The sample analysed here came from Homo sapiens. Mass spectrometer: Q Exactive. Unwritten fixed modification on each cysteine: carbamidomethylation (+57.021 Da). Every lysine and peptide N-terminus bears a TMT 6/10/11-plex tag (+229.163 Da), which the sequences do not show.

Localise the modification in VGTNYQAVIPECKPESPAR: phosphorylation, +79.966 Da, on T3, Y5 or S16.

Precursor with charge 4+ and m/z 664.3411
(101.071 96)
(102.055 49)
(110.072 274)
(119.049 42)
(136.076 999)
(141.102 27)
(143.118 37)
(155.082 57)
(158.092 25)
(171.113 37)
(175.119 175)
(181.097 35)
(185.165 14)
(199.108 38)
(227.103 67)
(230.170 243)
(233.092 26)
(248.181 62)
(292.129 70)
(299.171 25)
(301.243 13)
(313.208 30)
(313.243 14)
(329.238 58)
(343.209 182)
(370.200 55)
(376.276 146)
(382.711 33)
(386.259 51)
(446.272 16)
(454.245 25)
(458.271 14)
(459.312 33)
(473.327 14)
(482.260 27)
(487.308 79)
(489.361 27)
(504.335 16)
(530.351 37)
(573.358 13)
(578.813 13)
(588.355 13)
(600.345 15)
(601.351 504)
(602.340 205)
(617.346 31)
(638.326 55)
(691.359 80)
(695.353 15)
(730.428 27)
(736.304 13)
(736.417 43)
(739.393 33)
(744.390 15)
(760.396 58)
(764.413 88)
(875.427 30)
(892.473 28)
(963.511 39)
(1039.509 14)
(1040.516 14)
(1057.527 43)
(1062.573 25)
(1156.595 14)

What is seen for b5 at 764.413, b6 at 892.473 and b7 at 963.511 fits S16 and does not fit Y5. The assignment to S16 agrees with b3 at 487.308, b4 at 601.351 and b5 at 764.413, while the assignment to T3 does not. S16 carries the modification: VGTNYQAVIPECKPES(+79.97)PAR.

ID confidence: near certain, 99%
Annotated peaks: Q immonium = 101.071, E immonium = 102.055, Y immonium = 136.076, internal-AV-CO = 143.118, y1-NH3 = 158.092, internal-AV = 171.113, y1 = 175.119, internal-PE-CO = 199.108, internal-PE = 227.103, cleaved tag = 230.170, internal-YQ = 292.129, internal-QAV = 299.171, a1 = 301.243, b1 = 329.238, y3 = 343.209, b2 = 386.259, a3 = 459.312, b3 = 487.308, a4 = 573.358, b4 = 601.351, y6-H3PO4 = 638.326, y10-H3PO4^2+ = 691.359, y6 = 736.304, a5 = 736.417, internal-PECK = 744.390, b5 = 764.413, b6 = 892.473, b7 = 963.511, b8 = 1062.573